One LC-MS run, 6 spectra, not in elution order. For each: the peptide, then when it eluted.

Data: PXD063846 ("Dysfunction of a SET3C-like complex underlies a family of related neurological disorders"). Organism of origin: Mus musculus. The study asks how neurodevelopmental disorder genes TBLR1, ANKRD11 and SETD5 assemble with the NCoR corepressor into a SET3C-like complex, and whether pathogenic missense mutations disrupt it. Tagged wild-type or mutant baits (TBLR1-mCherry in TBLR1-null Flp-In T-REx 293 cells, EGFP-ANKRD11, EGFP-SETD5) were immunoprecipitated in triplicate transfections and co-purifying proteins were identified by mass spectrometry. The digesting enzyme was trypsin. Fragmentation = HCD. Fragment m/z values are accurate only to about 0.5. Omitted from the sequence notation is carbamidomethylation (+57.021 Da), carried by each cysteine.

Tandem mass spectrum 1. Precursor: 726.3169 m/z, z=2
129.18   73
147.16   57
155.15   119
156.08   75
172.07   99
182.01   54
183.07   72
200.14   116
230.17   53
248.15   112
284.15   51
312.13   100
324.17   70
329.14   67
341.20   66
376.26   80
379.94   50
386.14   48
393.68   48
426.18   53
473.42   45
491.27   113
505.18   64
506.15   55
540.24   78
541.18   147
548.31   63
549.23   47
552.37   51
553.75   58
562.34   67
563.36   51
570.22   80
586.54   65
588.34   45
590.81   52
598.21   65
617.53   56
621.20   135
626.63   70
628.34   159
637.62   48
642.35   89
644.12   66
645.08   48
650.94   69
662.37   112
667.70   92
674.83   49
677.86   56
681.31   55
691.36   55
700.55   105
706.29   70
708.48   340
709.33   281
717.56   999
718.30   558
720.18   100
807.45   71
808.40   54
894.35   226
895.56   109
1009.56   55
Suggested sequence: QAENDSSNDDKTK (confidence 99%)
Labelled peaks:
ion	m/z
y1+	147.16
y2+	248.15
y3+	376.26
y4+	491.27
y7+	807.45
y8+	894.35
y9+	1009.56
y9++	505.18
y10++	562.34
y12++	662.37
b2+	200.14
b3+	329.14
y1-H2O+	129.18
y2-H2O+	230.17
y5-H2O+	588.34
b2-H2O+	182.01
b2-NH3+	183.07
b3-NH3+	312.13
b4-NH3+	426.18
b5-H2O+	540.24
b5-NH3+	541.18
a2+	172.07
precursor-H2O++	717.56
Recorded at 21.7 min

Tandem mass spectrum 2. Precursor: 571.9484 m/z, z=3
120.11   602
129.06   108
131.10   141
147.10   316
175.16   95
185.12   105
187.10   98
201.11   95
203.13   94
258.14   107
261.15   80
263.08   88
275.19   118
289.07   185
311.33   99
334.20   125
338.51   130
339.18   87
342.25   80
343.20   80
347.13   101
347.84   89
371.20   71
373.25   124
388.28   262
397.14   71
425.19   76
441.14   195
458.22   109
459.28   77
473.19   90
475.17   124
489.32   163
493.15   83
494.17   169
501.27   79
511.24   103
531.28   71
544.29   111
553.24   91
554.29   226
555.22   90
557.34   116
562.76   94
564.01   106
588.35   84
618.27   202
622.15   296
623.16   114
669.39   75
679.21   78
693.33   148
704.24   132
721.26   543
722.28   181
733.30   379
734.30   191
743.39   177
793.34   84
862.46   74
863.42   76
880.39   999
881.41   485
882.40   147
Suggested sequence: FWCQVIFDETLQK (confidence 99%)
Labelled peaks:
ion	m/z
y1+	147.10
y2+	275.19
y3+	388.28
y4+	489.32
y5+	618.27
y6+	733.30
y7+	880.39
b2+	334.20
b3+	494.17
b4+	622.15
b5+	721.26
y1-H2O+	129.06
y2-NH3+	258.14
y3-NH3+	371.20
y7-H2O+	862.46
y7-NH3+	863.42
b5-NH3+	704.24
a5+	693.33
immonium F	120.11
b4+ iso1	623.16
b5+ iso1	722.28
y6+ iso1	734.30
y7+ iso1	881.41
Recorded at 141.4 min

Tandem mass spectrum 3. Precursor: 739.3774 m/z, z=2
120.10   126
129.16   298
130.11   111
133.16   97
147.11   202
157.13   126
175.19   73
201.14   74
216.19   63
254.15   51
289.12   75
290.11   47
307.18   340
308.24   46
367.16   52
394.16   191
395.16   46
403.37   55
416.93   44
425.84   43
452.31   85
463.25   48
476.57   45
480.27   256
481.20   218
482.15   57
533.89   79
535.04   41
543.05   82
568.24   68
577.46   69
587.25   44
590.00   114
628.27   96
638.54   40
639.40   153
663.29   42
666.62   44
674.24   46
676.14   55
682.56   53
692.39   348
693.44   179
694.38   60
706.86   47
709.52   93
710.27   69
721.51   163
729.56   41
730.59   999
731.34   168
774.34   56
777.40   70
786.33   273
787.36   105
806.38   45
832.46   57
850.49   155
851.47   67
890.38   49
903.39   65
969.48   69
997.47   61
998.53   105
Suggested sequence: RPLLPDGTFSSCK (confidence 99%)
Labelled peaks:
ion	m/z
y1+	147.11
y2+	307.18
y3+	394.16
y4+	481.20
y5+	628.27
y7+	786.33
y9+	998.53
b2+	254.15
b3+	367.16
b4+	480.27
b5+	577.46
b6+	692.39
b8+	850.49
b9+	997.47
b10++	543.05
y2-H2O+	289.12
b8-H2O+	832.46
a1+	129.16
a4+	452.31
precursor-H2O++	730.59
immonium F	120.10
y3+ iso1	395.16
y4+ iso1	482.15
b6+ iso1	693.44
y7+ iso1	787.36
b8+ iso1	851.47
Recorded at 77.4 min

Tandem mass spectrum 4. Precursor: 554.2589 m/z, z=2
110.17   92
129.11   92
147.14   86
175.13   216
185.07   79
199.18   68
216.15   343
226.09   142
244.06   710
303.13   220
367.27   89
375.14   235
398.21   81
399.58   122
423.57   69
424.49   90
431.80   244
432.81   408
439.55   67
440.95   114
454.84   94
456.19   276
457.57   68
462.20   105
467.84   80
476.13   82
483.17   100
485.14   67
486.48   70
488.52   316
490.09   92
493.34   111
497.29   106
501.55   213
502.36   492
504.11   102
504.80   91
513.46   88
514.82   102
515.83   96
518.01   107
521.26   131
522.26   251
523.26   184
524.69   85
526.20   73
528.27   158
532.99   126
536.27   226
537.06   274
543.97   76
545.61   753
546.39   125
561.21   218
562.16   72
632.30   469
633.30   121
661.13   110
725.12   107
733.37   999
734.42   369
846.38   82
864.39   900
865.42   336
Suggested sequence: NEMTAEEKR (confidence 99%)
Labelled peaks:
ion	m/z
y1+	175.13
y2+	303.13
y4+	561.21
y5+	632.30
y6+	733.37
y6++	367.27
y7+	864.39
y7++	432.81
y8++	497.29
b2+	244.06
b3+	375.14
b4+	476.13
y7-H2O+	846.38
b2-H2O+	226.09
a2+	216.15
precursor-H2O++	545.61
y4+ iso1	562.16
y5+ iso1	633.30
y6+ iso1	734.42
y7+ iso1	865.42
Recorded at 28.7 min

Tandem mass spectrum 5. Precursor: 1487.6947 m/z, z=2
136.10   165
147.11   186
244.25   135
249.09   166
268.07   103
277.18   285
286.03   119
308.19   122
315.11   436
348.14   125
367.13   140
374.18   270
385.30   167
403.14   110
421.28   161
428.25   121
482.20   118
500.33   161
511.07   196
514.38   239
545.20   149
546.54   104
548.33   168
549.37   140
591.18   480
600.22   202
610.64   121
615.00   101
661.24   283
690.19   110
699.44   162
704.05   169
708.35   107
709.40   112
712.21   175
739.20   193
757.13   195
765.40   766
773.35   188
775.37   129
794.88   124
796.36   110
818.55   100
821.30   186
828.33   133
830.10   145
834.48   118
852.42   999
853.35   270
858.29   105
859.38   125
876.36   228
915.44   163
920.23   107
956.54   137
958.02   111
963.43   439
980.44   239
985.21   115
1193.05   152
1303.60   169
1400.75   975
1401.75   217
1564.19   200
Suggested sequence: YLAGADPSTVEM[Oxidation]CYPPIIQSGGNYNLK (confidence 90%)
Labelled peaks:
ion	m/z
y1+	147.11
y3+	374.18
y6+	708.35
y7+	765.40
y8+	852.42
y9+	980.44
y12+	1303.60
y13+	1400.75
b2+	277.18
b3+	348.14
b6+	591.18
b8+	775.37
b9+	876.36
y8-H2O+	834.48
y9-NH3+	963.43
a2+	249.09
y8+ iso1	853.35
y13+ iso1	1401.75
Recorded at 135.4 min

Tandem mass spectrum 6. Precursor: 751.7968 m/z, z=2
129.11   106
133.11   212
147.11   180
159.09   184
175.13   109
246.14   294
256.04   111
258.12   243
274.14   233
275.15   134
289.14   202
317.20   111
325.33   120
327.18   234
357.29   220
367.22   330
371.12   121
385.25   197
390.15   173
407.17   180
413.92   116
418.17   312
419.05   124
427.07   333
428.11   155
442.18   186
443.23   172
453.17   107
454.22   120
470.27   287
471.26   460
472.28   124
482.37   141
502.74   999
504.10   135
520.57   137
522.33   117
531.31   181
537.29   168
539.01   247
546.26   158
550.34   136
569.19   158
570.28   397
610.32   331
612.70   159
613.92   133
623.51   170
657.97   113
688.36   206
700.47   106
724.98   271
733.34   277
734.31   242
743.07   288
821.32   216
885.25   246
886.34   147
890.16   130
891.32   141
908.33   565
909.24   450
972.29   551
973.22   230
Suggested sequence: TGVCISCDAGM[Oxidation]CR (confidence 99%)
Labelled peaks:
ion	m/z
y1+	175.13
y5+	610.32
y7+	885.25
y8+	972.29
b2+	159.09
b3+	258.12
b4+	418.17
b5+	531.31
a4+	390.15
b4+ iso1	419.05
y7+ iso1	886.34
y8+ iso1	973.22
Recorded at 63.2 min